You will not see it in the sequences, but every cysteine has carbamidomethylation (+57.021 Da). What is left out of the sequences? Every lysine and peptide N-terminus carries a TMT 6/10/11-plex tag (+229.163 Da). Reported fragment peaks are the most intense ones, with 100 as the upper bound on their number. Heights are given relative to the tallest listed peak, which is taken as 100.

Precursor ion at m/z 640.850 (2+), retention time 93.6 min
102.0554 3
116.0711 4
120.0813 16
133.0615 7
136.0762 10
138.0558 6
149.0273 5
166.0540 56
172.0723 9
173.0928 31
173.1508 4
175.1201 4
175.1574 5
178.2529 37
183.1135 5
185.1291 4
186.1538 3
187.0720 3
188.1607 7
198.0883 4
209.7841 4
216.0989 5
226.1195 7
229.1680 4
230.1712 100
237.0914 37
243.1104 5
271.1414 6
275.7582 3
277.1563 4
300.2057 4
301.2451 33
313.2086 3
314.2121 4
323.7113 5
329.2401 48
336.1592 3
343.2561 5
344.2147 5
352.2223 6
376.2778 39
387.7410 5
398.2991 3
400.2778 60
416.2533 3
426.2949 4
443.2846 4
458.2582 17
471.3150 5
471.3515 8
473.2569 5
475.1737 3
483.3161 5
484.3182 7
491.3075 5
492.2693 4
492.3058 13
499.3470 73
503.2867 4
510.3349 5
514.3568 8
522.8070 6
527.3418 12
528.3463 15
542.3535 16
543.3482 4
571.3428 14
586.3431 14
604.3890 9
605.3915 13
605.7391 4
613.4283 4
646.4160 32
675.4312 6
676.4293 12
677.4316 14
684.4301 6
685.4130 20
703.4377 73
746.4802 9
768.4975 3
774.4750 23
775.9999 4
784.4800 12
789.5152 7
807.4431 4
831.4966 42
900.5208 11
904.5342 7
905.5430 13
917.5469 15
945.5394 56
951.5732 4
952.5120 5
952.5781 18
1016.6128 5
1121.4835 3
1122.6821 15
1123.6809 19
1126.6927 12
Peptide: VAVFGAGNVAM(+15.99) [99%]
Modified residues: oxidation on M11
Calculated monoisotopic mass: 1279.6797 Da
Matched intensity: 55%
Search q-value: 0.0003
Source protein: Glutamate synthase (NADPH), homotetrameric (Dhaf_3501, B8FQ58)
Organism: Desulfitobacterium hafniense
Precursor neutral mass: 1279.685 Da
Annotated peaks:
m/z 230.17: tag ion
m/z 499.35: b3
m/z 703.44: b5
m/z 400.28: b2
m/z 166.05: y1
m/z 945.54: b8
m/z 329.24: b1
m/z 831.50: b7
m/z 237.09: y2
m/z 301.25: a1
m/z 646.42: b4
m/z 173.09: y2-CH4SO
m/z 774.48: b6
m/z 120.08: F immonium
m/z 917.55: a8
m/z 172.07: internal GN
m/z 746.48: a6
m/z 471.35: a3
m/z 271.14: internal GNV
m/z 243.11: internal AGN
m/z 336.16: y3
m/z 102.06: y1-CH4SO

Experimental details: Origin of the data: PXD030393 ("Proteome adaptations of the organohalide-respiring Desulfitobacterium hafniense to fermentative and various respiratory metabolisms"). The specimen is from Desulfitobacterium hafniense DCB-2. Experimental condition: strain: DCB-2; material: cells; extract: OFF-Gel peptide fraction; fraction: 06. Digest: trypsin. These are HCD spectra acquired on Orbitrap Fusion Lumos.